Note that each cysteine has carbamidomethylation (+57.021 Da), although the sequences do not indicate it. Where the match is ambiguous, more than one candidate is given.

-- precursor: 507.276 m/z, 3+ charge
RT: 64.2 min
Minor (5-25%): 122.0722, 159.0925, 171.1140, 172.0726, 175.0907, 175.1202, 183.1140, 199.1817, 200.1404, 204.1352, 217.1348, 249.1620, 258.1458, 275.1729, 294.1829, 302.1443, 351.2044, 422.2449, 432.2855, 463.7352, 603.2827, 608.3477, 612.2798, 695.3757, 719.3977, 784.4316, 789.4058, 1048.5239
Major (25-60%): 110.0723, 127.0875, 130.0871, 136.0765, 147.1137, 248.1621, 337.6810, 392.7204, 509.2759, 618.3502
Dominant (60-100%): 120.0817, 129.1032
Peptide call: VPFKDDVTGEALTK, 0.90
Mods: none
Calculated monoisotopic mass: 1518.7930 Da
Explained intensity: 43%
Backbone bonds with an ion: 6 of 13
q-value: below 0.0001
Protein match: GTP:AMP phosphotransferase, mitochondrial (ADK2, A0A1D8PQH7)
Residues: 152-165
Organism: Candida albicans
Peak assignments:
- y1, 147.11
- y2, 248.16
- y4, 432.29
- y6, 618.35
- y7, 719.40
- y10, 1048.52
- y1-H2O, 129.10
- y1-NH3, 130.09
- VTG internal, 258.15
- PFKDD internal, 603.28
- Imm-F, 120.08

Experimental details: The sample was obtained from Candida albicans. Digestion of the proteins employed trypsin. How were the spectra acquired? On LTQ Orbitrap Elite, using HCD.